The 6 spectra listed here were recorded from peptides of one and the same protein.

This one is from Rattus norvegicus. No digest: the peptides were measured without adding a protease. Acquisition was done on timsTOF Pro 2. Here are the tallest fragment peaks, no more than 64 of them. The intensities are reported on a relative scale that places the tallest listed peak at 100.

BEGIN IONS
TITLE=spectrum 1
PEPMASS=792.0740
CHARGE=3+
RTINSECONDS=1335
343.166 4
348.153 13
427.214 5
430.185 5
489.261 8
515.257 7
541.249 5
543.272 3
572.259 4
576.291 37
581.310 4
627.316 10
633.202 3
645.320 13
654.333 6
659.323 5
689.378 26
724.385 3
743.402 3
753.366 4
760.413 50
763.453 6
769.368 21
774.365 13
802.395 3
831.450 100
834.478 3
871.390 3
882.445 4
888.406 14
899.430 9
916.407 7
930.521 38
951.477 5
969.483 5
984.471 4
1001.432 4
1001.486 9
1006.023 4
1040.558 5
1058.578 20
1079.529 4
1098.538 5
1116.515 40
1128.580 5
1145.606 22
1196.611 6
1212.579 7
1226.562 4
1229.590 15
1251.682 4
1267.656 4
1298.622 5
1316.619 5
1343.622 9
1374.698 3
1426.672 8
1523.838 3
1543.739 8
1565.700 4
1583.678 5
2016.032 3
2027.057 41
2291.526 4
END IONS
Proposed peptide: SLM[Oxidation]PSLENLDLSQVAAISNDLK [very high]
Ion assignments: y4 489.261; y5 576.291; y6 689.378; y7 760.413; y8 831.450; y9 930.521; y10 1058.578; y11 1145.606; y19 2027.057; b3 348.153; b6 645.320; b7 774.365; b8 888.406; b9 1001.486; b10 1116.515; b11 1229.590; b12 1316.619; b14 1543.739; y10-H2O 1040.558; y11-NH3 1128.580; b6-H2O 627.316; b8-NH3 871.390; b9-NH3 984.471; b11-NH3 1212.579; b12-H2O 1298.622; b13-H2O 1426.672; int. PSLE 427.214; int. ISND 430.185; int. PSLEN 541.249; int. PSLENL 654.333

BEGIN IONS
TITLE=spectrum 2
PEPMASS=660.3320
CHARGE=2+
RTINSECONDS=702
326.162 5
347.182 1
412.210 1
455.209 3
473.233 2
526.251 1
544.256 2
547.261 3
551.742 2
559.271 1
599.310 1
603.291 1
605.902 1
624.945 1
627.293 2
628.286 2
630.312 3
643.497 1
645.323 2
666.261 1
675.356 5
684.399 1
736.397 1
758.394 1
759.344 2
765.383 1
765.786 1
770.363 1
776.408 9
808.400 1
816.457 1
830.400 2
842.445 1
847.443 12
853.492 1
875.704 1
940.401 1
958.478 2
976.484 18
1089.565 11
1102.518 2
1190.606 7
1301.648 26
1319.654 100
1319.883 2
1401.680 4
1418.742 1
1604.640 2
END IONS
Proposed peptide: ETIEATKAEEAK [very high]
Ion assignments: y3 347.182; y5 547.261; y6 675.356; y7 776.408; y8 847.443; y9 976.484; y10 1089.565; y11 1190.606; b4 473.233; b5 544.256; b10 1102.518; y7-H2O 758.394; y8-NH3 830.400; y9-H2O 958.478; b3-H2O 326.162; b4-H2O 455.209; b5-H2O 526.251; b6-H2O 627.293; p 1319.654

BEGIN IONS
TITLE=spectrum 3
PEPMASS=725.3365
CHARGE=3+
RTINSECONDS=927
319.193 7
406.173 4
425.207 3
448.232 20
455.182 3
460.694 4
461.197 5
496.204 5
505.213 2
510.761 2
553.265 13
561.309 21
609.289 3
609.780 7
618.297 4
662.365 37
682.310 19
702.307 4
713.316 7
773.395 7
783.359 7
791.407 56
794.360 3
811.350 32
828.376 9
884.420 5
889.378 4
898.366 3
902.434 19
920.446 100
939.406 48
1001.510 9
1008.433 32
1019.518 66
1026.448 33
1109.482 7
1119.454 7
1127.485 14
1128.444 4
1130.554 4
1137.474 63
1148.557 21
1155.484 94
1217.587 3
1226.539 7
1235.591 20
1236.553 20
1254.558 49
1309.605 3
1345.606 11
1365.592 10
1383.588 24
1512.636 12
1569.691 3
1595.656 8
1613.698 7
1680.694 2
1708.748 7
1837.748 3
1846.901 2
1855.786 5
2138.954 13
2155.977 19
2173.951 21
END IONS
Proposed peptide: TSHVQEEQSEVEETIEATK [very high]
Ion assignments: y3 319.193; y4 448.232; y5 561.309; y6 662.365; y7 791.407; y8 920.446; y9 1019.518; y10 1148.557; y11 1235.591; y11++ 618.297; b4 425.207; b5 553.265; b6 682.310; b7 811.350; b7++ 406.173; b8 939.406; b9 1026.448; b10 1155.484; b11 1254.558; b12 1383.588; b13 1512.636; b14 1613.698; b16 1855.786; y7-H2O 773.395; y8-H2O 902.434; y9-H2O 1001.510; y10-H2O 1130.554; y11-H2O 1217.587; y11-H2O++ 609.289; y11-NH3++ 609.780; y12-H2O 1345.606; b8-H2O++ 461.197; b9-H2O 1008.433; b9-NH3++ 505.213; b10-H2O 1137.474; b11-H2O 1236.553; b12-H2O 1365.592; b14-H2O 1595.656; b15-H2O 1708.748; b16-H2O 1837.748; a7 783.359; a10 1127.485; a11 1226.539

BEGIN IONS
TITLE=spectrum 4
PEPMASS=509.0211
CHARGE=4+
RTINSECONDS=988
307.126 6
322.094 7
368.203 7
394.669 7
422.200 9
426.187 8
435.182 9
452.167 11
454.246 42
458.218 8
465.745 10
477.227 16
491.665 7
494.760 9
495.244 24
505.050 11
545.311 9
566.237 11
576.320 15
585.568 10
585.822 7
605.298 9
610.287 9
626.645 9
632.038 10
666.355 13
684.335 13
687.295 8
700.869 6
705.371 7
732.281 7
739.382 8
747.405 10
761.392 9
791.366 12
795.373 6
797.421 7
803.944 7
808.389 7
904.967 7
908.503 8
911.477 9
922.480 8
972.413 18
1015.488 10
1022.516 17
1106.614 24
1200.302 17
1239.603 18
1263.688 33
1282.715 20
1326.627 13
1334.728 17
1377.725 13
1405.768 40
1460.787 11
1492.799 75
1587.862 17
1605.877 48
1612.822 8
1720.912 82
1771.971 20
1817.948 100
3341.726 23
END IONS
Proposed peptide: SKPDLSAALKDIRAQYEK [high]
Ion assignments: y7++ 454.246; y8 1022.516; y10 1263.688; y11 1334.728; y12 1405.768; y13 1492.799; y14 1605.877; y15 1720.912; y16 1817.948; y14-H2O 1587.862

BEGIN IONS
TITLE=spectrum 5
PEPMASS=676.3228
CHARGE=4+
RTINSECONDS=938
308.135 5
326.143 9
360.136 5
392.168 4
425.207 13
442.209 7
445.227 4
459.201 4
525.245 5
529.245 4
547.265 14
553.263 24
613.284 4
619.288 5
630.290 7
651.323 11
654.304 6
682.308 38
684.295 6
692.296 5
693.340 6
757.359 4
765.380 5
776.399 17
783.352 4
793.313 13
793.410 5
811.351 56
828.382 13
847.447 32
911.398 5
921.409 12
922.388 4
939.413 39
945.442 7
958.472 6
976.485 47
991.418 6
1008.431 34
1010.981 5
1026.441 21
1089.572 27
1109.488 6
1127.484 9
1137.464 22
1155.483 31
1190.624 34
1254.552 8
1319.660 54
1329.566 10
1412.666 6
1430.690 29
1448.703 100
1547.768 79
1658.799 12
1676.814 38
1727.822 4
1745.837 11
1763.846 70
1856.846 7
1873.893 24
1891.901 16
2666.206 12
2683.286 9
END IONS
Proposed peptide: TSHVQEEQSEVEETIEATKAEEAK [very high]
Ion assignments: y5 547.265; y7 776.399; y8 847.447; y9 976.485; y10 1089.572; y11 1190.624; y12 1319.660; y13 1448.703; y14 1547.768; y15 1676.814; y16 1763.846; y17 1891.901; y18++ 1010.981; b3 326.143; b4 425.207; b5 553.263; b6 682.308; b7 811.351; b8 939.413; b9 1026.441; b10 1155.483; b11 1254.552; b12++ 692.296; y4-NH3 459.201; y9-H2O 958.472; y12-H2O++ 651.323; y13-H2O 1430.690; y14-H2O++ 765.380; y15-H2O 1658.799; y16-H2O 1745.837; y17-H2O 1873.893; b3-H2O 308.135; b8-H2O 921.409; b8-NH3 922.388; b9-H2O 1008.431; b10-H2O 1137.464; a7 783.352; a10 1127.484; int. EET 360.136

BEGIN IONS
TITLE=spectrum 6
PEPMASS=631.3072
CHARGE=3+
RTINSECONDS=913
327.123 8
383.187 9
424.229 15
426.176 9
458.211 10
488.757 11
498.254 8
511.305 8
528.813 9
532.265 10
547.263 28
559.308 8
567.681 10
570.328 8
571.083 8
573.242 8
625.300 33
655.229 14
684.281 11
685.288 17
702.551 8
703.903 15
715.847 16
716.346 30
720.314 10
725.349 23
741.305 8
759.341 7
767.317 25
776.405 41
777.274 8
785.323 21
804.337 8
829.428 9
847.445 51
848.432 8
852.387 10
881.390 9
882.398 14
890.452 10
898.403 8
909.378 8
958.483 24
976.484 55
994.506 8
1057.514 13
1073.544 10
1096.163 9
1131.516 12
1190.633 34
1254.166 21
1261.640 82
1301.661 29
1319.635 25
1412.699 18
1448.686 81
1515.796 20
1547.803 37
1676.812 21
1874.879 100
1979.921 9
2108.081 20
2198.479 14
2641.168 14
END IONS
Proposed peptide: QSEVEETIEATKAEEAK [very high]
Ion assignments: y5 547.263; y7 776.405; y8 847.445; y8++ 424.229; y9 976.484; y9++ 488.757; y11 1190.633; y12 1319.635; y13 1448.686; y14 1547.803; y15 1676.812; y16++ 882.398; b5 573.242; y4-H2O 458.211; y8-H2O 829.428; y9-H2O 958.483; y12-H2O 1301.661; y13-H2O++ 715.847; y13-NH3++ 716.346; b3-H2O 327.123; b6-H2O 684.281; b6-NH3 685.288; b7-H2O 785.323; b8-H2O 898.403; p-H2O+++ 625.300

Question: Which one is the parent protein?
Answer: Neurofilament light polypeptide (Nefl, P19527).

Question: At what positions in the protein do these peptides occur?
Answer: SLMPSLENLDLSQVAAISNDLK (63-84), SKPDLSAALKDIRAQYEK (251-268), TSHVQEEQSEVEETIEATK (445-463), TSHVQEEQSEVEETIEATKAEEAK (445-468), QSEVEETIEATKAEEAK (452-468), ETIEATKAEEAK (457-468).

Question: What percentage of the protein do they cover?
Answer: 12% (64 of 542 residues).